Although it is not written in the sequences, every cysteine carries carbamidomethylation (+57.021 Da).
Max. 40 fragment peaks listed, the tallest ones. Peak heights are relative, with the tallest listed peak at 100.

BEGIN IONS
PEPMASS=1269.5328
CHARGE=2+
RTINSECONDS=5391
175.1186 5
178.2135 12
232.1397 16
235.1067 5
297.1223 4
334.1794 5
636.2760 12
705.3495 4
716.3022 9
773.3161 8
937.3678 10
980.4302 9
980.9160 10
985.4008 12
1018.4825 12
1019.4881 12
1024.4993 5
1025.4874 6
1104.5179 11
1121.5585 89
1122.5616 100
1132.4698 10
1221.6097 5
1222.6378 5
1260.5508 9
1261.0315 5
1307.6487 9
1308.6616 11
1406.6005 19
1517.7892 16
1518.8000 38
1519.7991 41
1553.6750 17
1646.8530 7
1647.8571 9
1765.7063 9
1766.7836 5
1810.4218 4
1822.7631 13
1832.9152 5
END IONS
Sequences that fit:
#1 SYQAEHGPDFPWSVGEDMSADGR [strong, 90%]
Mods: none
Molecular formula: C109H152N30O39S
Theoretical neutral mass: 2537.0554 Da
Precursor error: -1.7 ppm
Intensity explained: 24%
Backbone bonds with an ion: 9 of 22
Protein match: Phosphatidylserine lipase ABHD16A (ABHD16A, O95870)
Location: 502-524
Organism: Homo sapiens
Peak identities:
  175.1186 y1
  232.1397 y2
  636.2760 y6
  716.3022 b6
  773.3161 b7
  937.3678 y9
  980.4302 y18^2+
  985.4008 b9
  1132.4698 b10
  1261.0315 precursor-NH3^2+
  1406.6005 y13
  1553.6750 y14
  1822.7631 y17

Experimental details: Source organism: Homo sapiens. The sample: material: retinal pigment epithelium, organelle-enriched fraction; clinical group: early AMD (Minnesota Grading System stage 2). The digesting enzyme was trypsin. Spectra were acquired on Orbitrap Fusion Lumos.